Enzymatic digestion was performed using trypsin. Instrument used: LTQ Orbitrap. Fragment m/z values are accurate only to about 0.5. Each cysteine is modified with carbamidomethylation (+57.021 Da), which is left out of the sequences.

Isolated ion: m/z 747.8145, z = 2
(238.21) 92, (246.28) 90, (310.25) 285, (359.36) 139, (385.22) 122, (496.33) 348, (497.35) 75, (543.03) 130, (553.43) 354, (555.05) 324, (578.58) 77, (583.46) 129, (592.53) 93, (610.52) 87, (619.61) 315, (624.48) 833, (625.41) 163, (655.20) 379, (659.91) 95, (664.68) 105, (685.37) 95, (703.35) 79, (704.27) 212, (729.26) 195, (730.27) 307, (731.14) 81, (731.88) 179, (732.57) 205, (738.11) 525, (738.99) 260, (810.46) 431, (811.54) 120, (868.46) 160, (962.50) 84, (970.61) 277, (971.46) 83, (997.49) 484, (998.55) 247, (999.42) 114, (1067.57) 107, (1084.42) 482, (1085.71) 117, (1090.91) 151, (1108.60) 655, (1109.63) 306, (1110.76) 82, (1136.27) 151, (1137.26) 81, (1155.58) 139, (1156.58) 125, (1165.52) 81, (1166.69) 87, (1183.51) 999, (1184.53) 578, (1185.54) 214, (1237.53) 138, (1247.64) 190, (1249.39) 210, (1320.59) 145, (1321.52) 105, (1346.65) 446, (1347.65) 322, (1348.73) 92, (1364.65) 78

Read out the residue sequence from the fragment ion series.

Precursor m/z 747.8145 at 2+ works out to 1493.614 Da neutral mass.

The y series is read from the C-terminus and starts from water plus a proton (19.018):
y2 246.28: +227.26 = a gap that fits A + R, or K/Q + V, or L/I + N (order open)
y3 359.36: +113.08 = L/I
y4 496.33: +136.97 = H
y5 553.43: +57.10 = G
y6 624.48: +71.05 = A
y ion 810.46: +185.98 = a gap that fits W, or A + D, or E + G, or S + V (order open)
y ion 970.61: +160.15 = C(+57.02)
y ion 1084.42: +113.81 = N
y ion 1247.64: +163.22 = Y
MH+ minus the last y ion: 246.98 = a gap that fits C(+57.02) + S (order open)

b-ion ladder, read starting at the N-terminus, from a single proton (1.007):
b ion 685.37: +684.36 = a gap of unknown composition
b ion 1136.27: +450.90 = a gap of unknown composition
b ion 1249.39: +113.12 = L/I
b ion 1320.59: +71.20 = A
The whole peptide (MH+ - H2O) lies 156.02 above the last b ion, matching R

What the steps support is [246.98 Da]YNC[185.98 Da]AGHLAR; they leave the rest open. L stands for leucine or isoleucine, which have the same mass.

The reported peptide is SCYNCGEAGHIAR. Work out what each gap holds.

SC(cam) accounts for the 246.98 gap (calc. 247.063).
GE accounts for the 185.98 gap (calc. 186.064).
The peptide's calculated mass is 1493.614 Da.

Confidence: confident, 99%
Explained peaks:
246.28: y2
359.36: y3
496.33: y4
553.43: y5
624.48: y6
810.46: y8
970.61: y9
1084.42: y10
543.03: y10++
1247.64: y11
704.27: y12++
685.37: b5
1136.27: b10
1249.39: b11
1320.59: b12
1067.57: y10-NH3
625.41: y6 isotope
811.54: y8 isotope
971.46: y9 isotope
1137.26: b10 isotope
1321.52: b12 isotope